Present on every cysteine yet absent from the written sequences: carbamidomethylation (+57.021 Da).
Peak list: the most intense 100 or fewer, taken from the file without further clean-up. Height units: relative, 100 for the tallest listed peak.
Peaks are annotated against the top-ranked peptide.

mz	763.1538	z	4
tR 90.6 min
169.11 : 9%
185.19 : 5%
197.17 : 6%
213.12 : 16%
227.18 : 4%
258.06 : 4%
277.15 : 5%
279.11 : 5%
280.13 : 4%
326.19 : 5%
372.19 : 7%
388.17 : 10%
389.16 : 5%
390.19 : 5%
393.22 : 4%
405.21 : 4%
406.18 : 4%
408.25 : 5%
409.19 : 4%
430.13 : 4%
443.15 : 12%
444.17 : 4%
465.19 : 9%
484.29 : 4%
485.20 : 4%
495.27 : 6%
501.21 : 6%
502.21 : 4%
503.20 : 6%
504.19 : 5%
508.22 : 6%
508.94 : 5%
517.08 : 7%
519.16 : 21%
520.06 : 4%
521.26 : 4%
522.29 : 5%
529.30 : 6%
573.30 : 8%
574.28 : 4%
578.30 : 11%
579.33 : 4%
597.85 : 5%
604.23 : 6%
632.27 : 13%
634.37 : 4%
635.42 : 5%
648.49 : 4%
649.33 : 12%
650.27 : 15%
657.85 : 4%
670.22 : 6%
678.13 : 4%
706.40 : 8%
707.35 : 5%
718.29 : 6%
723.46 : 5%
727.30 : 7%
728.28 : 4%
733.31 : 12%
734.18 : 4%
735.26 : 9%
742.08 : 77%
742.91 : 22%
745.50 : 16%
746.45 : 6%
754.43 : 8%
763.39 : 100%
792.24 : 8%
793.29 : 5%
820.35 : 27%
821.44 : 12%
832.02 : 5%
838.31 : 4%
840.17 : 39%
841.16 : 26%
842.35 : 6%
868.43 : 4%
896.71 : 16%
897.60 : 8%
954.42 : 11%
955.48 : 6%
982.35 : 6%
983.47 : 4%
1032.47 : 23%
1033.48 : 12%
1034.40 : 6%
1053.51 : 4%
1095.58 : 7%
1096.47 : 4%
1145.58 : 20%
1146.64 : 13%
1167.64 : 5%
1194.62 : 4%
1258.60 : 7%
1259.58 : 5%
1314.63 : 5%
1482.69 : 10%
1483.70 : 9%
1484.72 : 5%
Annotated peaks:
ion	m/z
y7	670.22
y8	727.30
y10	954.42
y11	1053.51
y12	1167.64
y13	1314.63
y13^2	657.85
y15	1482.69
y15^2	742.08
y17^2	840.17
y18^2	896.71
b2	279.11
b4	465.19
b5	578.30
b6	649.33
b7	706.40
b8	820.35
b10	1032.47
b11	1145.58
b11^2	573.30
b12	1258.60
b17^2	868.43
y4-17	372.19
y5-18	508.22
y15-17^2 or y15-18^2	733.31
b5 M+1	579.33
b7 M+1	707.35
y8 M+1	728.28
b8 M+1	821.44
y10 M+1	955.48
b10 M+1	1033.48
b11 M+1	1146.64
b12 M+1	1259.58
y15 M+1	1483.70
Plausible peptides:
  [Formyl]-HIADLAGNPDLILPVPAFNVINGGSHAGNK, 0.70
Observed mass: 3048.586 Da

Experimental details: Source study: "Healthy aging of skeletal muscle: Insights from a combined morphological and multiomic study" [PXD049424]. Origin (species): Homo sapiens. Sample details: material: skeletal muscle biopsy; clinical group: healthy (no neuromuscular disorder); extract: whole tissue protein lysate, tryptic digest. Digested with trypsin. Spectra were acquired by HCD fragmentation; the instrument was Orbitrap Fusion Lumos. Fragment masses are of low resolution, good to about 0.5 m/z.